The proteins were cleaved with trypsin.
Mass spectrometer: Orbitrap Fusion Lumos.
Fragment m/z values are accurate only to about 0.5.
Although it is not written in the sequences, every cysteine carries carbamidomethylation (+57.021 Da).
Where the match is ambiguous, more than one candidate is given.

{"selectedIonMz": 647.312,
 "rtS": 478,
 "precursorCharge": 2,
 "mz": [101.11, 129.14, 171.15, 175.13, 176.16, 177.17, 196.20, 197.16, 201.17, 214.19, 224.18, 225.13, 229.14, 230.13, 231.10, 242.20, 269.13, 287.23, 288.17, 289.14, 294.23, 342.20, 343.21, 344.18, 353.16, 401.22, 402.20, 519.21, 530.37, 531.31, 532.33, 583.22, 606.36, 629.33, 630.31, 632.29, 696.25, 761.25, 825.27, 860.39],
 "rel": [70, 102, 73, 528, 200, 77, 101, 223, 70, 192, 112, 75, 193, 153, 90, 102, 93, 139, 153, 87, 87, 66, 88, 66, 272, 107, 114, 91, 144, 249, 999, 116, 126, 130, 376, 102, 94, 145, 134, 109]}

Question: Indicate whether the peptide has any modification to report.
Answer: Yes. Reportable: oxidation on M9.

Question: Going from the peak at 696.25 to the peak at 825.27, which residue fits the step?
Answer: The gap is 129.02, which matches glutamate (E), residue mass 129.04.

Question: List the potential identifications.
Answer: QLQVELCEM[Oxidation]K
Confidence: secure, 99%

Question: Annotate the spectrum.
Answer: 101.11 is a1, 129.14 is y1-H2O, 214.19 is a2, 224.18 is b2-H2O, 242.20 is b2, 294.23 is y2, 342.20 is a3, 353.16 is b3-NH3, 583.22 is y4, 696.25 is y5, 825.27 is y6

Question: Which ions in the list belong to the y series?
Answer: y2, y4, y5 and y6.

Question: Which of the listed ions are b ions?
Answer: b2.